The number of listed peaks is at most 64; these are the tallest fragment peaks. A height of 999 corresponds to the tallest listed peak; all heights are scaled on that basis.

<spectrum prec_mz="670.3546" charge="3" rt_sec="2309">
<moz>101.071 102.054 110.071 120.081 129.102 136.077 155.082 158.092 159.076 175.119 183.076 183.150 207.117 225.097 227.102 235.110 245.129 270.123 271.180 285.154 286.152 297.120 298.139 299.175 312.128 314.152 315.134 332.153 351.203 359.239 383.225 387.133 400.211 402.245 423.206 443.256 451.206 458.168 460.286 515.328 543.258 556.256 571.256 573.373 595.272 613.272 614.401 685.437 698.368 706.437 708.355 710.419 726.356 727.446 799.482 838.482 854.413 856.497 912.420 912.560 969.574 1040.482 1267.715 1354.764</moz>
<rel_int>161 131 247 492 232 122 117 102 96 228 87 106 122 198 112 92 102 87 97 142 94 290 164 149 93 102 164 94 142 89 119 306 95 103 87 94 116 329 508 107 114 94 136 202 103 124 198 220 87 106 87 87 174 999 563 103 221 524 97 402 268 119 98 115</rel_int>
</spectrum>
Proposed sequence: GEPFSHSGLQLEGPITAIR - 0.99
Modified residues: none
Formula: C89H141N25O28
Precursor error: +2.1 ppm
Matched intensity: 43%
Cleavages seen: 9 of 18
Neutral mass: 2008.042 Da
Residues the ladder does not order: G1-H6, S7-L9, G13-P14, A17-I18
Fragment ions:
mz,ion
101.071,Imm-Q
102.054,Imm-E
110.071,Imm-H
120.081,Imm-F
158.092,y1-NH3
159.076,a2
175.119,y1
271.180,y2-NH3
312.128,int SHS
359.239,y3
443.256,y4-NH3
460.286,y4
573.373,y5
613.272,int PFSHSG
710.419,y7-NH3
727.446,y7
838.482,y8-H2O
856.497,y8
912.420,b9
969.574,y9
1040.482,b10
1354.764,y13

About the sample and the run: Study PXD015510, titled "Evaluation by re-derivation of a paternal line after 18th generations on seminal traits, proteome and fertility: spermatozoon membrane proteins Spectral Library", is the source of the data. The sample under study is from Oryctolagus cuniculus cuniculus. Conditions of this sample: strain: paternal line R; material: spermatozoa. Cleaved with trypsin. The measurements were made on TripleTOF 5600.